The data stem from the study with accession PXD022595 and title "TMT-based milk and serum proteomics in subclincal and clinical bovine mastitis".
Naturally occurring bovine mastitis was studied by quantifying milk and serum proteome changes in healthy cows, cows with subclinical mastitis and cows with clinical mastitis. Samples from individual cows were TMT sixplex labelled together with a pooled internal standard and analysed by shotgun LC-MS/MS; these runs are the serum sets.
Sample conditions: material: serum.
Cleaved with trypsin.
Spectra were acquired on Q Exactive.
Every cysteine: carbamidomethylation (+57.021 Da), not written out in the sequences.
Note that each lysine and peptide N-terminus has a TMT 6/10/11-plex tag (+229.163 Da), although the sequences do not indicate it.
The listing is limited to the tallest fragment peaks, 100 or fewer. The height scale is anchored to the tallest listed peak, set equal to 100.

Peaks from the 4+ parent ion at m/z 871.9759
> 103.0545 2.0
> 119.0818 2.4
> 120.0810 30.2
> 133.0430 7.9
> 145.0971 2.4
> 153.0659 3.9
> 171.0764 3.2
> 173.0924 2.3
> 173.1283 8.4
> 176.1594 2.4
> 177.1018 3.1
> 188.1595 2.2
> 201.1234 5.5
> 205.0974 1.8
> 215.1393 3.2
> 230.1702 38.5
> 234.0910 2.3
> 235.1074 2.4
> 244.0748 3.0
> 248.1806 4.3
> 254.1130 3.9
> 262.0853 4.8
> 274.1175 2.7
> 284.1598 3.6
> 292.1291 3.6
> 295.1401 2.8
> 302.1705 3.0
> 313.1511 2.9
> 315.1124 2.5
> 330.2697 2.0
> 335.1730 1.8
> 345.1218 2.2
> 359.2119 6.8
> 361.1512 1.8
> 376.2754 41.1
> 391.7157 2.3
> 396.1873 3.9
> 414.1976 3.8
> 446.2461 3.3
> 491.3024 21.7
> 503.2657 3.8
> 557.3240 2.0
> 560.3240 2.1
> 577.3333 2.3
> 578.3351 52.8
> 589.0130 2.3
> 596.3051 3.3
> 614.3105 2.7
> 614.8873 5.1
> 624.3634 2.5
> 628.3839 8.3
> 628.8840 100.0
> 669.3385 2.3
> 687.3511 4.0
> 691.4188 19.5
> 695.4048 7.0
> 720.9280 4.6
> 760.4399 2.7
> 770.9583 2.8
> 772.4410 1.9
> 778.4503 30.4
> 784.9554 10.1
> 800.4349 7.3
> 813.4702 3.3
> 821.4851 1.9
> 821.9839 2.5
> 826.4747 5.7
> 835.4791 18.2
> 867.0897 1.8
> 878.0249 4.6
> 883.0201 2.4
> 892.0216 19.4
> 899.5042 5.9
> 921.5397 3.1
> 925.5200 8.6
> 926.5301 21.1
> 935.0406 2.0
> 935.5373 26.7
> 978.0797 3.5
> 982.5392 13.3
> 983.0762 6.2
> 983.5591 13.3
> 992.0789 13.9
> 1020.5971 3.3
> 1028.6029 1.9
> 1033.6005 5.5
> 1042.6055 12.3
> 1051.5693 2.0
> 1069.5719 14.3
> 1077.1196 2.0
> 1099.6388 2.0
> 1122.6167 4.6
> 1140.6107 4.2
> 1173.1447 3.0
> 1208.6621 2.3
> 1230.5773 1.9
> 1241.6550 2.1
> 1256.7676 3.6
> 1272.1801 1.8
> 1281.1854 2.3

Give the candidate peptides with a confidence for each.
  ESGPSLVKPSQTLSLTCTASGFSLSDK	99%

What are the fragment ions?
y1 = 376.28, y2 = 491.30, y3 = 578.34, y4 = 691.42, y5 = 778.45, y6 = 925.52, y7 = 982.54, y8 = 1069.57, y9 = 1140.61, y10 = 1241.66, b1 = 359.21, b2 = 446.25, b3 = 503.27, b5 = 687.35, b6 = 800.43, b7 = 899.50, b8 = 1256.77, b8^2 = 628.88, b10^2 = 720.93, b11^2 = 784.96, b12^2 = 835.48, b13^2 = 892.02, b14^2 = 935.54, b15^2 = 992.08, b16^2 = 1042.61, b17^2 = 1122.62, b18^2 = 1173.14, b19^2 = 1208.66, y3-18 = 560.32, y5-18 = 760.44, y8-18 = 1051.57, b5-18 = 669.34, b12-18^2 = 826.47, b13-18^2 = 883.02, b14-18^2 = 926.53, b15-18^2 = 983.08, b15-17^2 = 983.56, b16-18^2 = 1033.60, b21-17^2 = 1272.18, a6 = 772.44, internal TA-28 = 145.10, internal TA = 173.09, internal SL-28 = 173.13, internal GF-28 = 177.10, internal SL = 201.12, internal GF = 205.10, internal TL = 215.14, internal TC-28 = 234.09, internal FS = 235.11, internal TC-18 = 244.07, internal TC = 262.09, internal SGF-18 = 274.12, internal TLS-18 = 284.16, internal SGF = 292.13, internal PSQ-18 = 295.14, internal TLS = 302.17, internal PSQ = 313.15, internal PSQT = 414.20, internal PSQTLS = 614.31, imm F = 120.08, imm C(cam) = 133.04, whole tag = 230.17

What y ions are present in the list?
y1, y2, y3, y4, y5, y6, y7, y8, y9 and y10.